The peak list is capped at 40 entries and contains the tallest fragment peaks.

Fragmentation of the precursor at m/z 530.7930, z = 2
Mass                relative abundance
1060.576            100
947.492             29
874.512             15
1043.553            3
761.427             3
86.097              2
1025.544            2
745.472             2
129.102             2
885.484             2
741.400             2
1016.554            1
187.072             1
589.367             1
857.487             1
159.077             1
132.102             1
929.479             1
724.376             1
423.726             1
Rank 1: GEERLRSTI
Certainty: secure
Bond coverage: 5 of 8 | Species: Homo sapiens | Measured neutral mass: 1059.571 Da
Annotation: 86.097 [imm(L/I)], 132.102 [y_1], 159.077 [a_2], 187.072 [b_2], 589.367 [y_5], 724.376 [b_6-NH3], 741.400 [b_6], 745.472 [y_6], 857.487 [y_7-NH3], 874.512 [y_7], 929.479 [b_8], 1060.576 [p]

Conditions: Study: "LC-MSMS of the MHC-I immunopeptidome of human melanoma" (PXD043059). Source organism: Homo sapiens. Note that the peptides were measured with no protease digestion. Recorded on orbitrap.